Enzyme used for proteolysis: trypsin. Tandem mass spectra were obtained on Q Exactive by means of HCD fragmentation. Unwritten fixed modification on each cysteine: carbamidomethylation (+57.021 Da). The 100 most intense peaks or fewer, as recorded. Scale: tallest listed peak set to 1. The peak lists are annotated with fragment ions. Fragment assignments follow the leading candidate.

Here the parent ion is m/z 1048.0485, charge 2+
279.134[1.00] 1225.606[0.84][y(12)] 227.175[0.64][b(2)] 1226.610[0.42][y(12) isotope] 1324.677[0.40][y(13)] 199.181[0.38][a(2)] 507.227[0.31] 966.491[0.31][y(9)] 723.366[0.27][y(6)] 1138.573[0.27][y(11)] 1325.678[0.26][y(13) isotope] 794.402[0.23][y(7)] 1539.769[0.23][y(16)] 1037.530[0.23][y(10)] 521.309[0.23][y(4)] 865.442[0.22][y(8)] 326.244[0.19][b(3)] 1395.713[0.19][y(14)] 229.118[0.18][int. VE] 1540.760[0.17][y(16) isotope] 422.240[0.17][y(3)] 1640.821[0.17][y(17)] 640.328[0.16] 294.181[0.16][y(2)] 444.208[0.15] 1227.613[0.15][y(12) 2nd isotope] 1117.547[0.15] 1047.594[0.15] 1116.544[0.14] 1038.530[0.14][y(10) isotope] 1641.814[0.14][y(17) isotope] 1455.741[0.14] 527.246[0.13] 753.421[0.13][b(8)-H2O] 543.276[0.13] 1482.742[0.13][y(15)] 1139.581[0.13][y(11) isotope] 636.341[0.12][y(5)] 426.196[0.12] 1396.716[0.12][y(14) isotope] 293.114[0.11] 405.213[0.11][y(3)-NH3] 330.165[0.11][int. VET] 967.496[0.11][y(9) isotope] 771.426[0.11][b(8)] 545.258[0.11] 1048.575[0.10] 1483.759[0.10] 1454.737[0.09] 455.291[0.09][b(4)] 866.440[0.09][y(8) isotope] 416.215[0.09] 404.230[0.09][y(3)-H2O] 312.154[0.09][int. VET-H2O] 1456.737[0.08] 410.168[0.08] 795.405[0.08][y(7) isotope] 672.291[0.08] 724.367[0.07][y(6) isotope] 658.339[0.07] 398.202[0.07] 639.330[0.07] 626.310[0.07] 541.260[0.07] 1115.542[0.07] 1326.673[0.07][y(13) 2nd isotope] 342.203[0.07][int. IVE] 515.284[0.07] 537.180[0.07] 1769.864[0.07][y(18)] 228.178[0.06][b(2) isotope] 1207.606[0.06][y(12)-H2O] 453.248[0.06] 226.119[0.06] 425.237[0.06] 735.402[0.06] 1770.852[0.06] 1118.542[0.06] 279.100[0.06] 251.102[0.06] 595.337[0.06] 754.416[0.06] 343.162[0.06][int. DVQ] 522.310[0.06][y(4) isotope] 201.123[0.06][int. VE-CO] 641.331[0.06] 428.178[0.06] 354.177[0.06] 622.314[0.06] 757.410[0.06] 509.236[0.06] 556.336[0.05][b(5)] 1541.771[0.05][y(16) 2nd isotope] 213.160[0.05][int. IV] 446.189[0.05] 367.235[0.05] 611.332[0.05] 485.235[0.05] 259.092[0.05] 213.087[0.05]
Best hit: LIVETGSAVSTATAASDVQFK
Conf.: 99%
Calculated mass: 2094.0845 Da
Precursor error: -1.0 ppm
Share of listed intensity explained: 63%
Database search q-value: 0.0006